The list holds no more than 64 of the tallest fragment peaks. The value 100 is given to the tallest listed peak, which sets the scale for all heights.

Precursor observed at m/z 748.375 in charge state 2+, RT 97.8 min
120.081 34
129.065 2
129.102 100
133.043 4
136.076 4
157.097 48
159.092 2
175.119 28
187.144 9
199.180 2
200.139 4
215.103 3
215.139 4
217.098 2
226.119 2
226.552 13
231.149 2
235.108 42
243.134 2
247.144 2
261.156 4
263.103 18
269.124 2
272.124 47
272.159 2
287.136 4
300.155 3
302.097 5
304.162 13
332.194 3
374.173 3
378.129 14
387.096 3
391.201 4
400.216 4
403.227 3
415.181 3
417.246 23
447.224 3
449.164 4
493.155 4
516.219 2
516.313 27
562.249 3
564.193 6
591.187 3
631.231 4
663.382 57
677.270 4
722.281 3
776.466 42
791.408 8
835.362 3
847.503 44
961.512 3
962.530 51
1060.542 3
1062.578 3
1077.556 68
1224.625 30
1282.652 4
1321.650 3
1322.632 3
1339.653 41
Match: GVDFDDALFVIER [confident, 99%]
Modified residues: none
Formula: C68H102N16O22
Calculated mass: 1494.7355 Da
Intensity explained: 87%
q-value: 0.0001
From protein: Phenylalanine--tRNA ligase beta subunit (pheT, H9UCZ5)
Organism: Fervidobacterium pennivorans
Precursor neutral mass: 1494.735 Da
Labelled peaks: a2+ at 129.102, y9+ at 1077.556, y5+ at 663.382, y8+ at 962.530, b2+ at 157.097, b3+ at 272.124, y7+ at 847.503, internal-DF-CO at 235.108, y6+ at 776.466, y11+ at 1339.653, F immonium at 120.081, y10+ at 1224.625, y1+ at 175.119, y4+ at 516.313, y3+ at 417.246, internal-DF at 263.103, internal-DFD at 378.129, y2+ at 304.162, internal-DDA at 302.097, internal-DFDD at 493.155, y2-NH3+ at 287.136, b6-H2O+ at 631.231, y3-NH3+ at 400.216, internal-IE-CO at 215.139, internal-FDDA at 449.164, internal-DDAL at 415.181, y11-NH3+ at 1322.632, internal-VD at 215.103, internal-DAL at 300.155, internal-DALF at 447.224, internal-IE at 243.134, internal-FV at 247.144
Apparently also in the isolation window: EC[+57.0215]DFGILMC[+57.0215]GTGIGMSIAANK (3+), giving y2+ at 261.156, y3+ at 332.194, y4+ at 403.227, b6+ at 722.281, y8+ at 791.408, b7+ at 835.362, y10+ at 961.512

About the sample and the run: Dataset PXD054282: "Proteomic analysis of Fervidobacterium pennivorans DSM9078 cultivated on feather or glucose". This sample is of Fervidobacterium pennivorans DSM 9078 origin. Sample conditions: strain: DSM 9078; genome: CP003260. The proteins had been digested by trypsin. Recorded on Orbitrap Exploris 480.